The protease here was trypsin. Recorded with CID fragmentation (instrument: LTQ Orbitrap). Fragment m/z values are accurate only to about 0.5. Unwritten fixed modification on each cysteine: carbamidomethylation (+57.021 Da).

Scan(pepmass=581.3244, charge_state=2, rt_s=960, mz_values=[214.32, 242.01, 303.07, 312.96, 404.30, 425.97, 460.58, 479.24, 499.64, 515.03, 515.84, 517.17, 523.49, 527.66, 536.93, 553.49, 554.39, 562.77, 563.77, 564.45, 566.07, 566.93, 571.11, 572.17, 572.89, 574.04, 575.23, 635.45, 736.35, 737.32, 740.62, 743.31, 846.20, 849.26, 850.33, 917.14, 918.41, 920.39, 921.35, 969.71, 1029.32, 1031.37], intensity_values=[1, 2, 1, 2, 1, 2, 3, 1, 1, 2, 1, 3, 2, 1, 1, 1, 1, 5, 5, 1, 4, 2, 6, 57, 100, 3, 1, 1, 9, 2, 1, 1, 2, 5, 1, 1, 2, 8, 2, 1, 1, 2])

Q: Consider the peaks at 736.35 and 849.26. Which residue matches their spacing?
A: Observed 112.91, residue mass 113.08, matched to leucine or isoleucine (L/I).

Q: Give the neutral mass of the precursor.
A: Applying (m/z − 1.00728) × 2 yields 1160.634 Da.

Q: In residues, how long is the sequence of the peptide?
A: Residue count: 10.

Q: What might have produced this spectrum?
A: QLAITCATKR, 99%

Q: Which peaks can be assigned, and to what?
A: [(242.01, "b2"), (312.96, "b3"), (460.58, "y8^2"), (517.17, "y9^2"), (572.17, "precursor-H2O^2"), (736.35, "y6"), (737.32, "y6+i"), (849.26, "y7"), (850.33, "y7+i"), (920.39, "y8"), (921.35, "y8+i")]